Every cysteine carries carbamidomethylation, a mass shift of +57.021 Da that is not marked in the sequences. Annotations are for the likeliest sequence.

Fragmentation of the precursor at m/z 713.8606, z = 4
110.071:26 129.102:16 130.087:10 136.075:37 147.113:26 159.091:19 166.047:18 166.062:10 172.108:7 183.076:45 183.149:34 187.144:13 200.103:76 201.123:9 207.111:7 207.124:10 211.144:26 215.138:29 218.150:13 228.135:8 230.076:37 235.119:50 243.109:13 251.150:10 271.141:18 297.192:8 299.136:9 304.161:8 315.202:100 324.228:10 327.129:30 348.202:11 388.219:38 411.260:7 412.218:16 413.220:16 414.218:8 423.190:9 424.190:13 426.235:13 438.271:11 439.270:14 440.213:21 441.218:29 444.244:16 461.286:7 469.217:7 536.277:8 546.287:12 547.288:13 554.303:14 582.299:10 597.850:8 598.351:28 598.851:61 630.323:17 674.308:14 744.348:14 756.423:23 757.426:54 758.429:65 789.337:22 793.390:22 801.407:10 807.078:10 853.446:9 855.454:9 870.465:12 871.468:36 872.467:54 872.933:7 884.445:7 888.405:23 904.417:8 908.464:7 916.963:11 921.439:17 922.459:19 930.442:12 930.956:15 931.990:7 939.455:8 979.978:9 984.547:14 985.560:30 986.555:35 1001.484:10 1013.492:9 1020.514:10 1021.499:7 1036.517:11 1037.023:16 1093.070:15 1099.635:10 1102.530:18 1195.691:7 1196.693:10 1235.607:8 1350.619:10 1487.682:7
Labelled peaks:
147.113,y1 +K
218.150,y2 +A
315.202,y3 +P
444.244,y4 +E
630.323,y5 +W
793.390,y6 +Y
921.439,y7 +Q
1020.514,y8 +V
1235.607,y10 +SQ
1350.619,y11 +D
1487.682,y12 +H
744.348,y12(2+)
930.442,y16(2+)
979.978,y17(2+) +V
1036.517,y18(2+) +L
1093.070,y19(2+) +L
807.078,y21(3+) +PH
200.103,b2 +AQ
271.141,b3 +A
916.963,b17(2+)
129.102,y1-18
130.087,y1-17
201.123,y2-17
297.192,y3-18
426.235,y4-18
904.417,y7-17
183.076,b2-17
908.464,b17-17(2+)
172.108,a2
348.202,internal PHL
461.286,internal PHLL
469.217,internal AYPH
110.071,Imm-H
136.075,Imm-Y
159.091,Imm-W
1037.023,y18(2+) iso1
Best hit: AQAYPHLLVTTGLHDSQVQYWEPAK
ID confidence: 90%
Also possible: none
Modified residues: none
Elemental formula: C131H194N34O38
Bonds covered: 18 of 24
Observed mass: 2851.413 Da
Residues whose order the peaks leave open: A1-Q2, P5-H6, T10-L13, S16-Q17

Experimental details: Proteolysis: trypsin. Instrument = Q Exactive; fragmentation = HCD.